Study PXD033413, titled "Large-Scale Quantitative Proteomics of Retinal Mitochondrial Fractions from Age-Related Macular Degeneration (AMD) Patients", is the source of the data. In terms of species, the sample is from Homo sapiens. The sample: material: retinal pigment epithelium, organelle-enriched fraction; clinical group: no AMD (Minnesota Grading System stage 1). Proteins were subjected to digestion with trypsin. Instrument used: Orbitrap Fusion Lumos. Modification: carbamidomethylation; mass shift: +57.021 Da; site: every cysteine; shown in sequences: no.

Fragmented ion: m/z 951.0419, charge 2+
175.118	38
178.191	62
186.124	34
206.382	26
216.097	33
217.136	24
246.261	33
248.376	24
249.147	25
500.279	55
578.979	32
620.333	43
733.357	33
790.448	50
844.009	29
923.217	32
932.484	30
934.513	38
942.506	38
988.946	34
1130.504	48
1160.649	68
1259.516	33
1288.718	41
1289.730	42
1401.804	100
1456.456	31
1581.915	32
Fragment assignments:
* 186.124 = y2-H2O
* 216.097 = b2
* 500.279 = b5
* 620.333 = y7
* 790.448 = y9
* 1160.649 = y13
* 1288.718 = y14
* 1289.730 = y14 isotope
* 1401.804 = y15
Possible identities:
1) SQGKVLQATVVAVGSGSKGK, probability 90%
Modifications: none
Molecular formula: C81H145N25O27
Precursor mass error: -2.6 ppm
Share of listed intensity explained: 42%
Bonds covered: 6 of 19
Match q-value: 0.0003
From protein: 10 kDa heat shock protein, mitochondrial (HSPE1, P61604)
Measured neutral mass: 1900.069 Da
Residues whose order the peaks leave open: S1-Q2, G3-V5, A8-V11, A12-V13, G14-K20